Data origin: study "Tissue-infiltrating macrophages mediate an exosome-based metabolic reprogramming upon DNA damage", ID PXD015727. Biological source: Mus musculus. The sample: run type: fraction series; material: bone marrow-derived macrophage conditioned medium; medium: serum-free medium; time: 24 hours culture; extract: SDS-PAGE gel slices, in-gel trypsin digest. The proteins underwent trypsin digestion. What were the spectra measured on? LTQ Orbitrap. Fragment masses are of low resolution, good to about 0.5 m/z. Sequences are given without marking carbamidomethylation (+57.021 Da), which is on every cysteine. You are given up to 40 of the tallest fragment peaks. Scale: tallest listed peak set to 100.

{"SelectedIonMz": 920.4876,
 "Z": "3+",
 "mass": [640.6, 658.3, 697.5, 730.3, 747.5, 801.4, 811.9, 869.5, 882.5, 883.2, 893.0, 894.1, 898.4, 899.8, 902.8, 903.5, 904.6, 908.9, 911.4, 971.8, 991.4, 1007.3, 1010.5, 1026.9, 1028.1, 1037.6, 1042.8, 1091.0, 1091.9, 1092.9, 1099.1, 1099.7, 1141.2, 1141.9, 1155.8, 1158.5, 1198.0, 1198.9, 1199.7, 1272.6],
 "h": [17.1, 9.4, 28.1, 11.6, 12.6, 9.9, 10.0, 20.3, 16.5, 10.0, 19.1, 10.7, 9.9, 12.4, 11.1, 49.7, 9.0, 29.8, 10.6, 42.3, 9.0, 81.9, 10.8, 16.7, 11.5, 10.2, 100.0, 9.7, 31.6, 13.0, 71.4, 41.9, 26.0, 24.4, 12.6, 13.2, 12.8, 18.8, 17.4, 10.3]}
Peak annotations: y18 2+ 971.8, y19 2+ +A 1007.3, y20 2+ +A 1042.8, y21 2+ +L 1099.1, y22 2+ +L 1155.8, b7 747.5, b20 2+ 1037.6, b6-H2O 658.3, b7-NH3 730.3, b8-NH3 or y15 2+ 801.4, b12 or y24 2+ 1272.6
Proposed sequence: NTM(ox)SLLAANNLLAGLRGEAM(ox)PSELKL
Confidence: probable, 90%
Mods: oxidation on M3 and oxidation on M20; Calculated mass: 2758.4357 Da; Intensity explained: 42%; Bonds covered: 6 of 25; Species: Mus musculus; Order taken from the database: N1-S4, N9-M20, P21-L26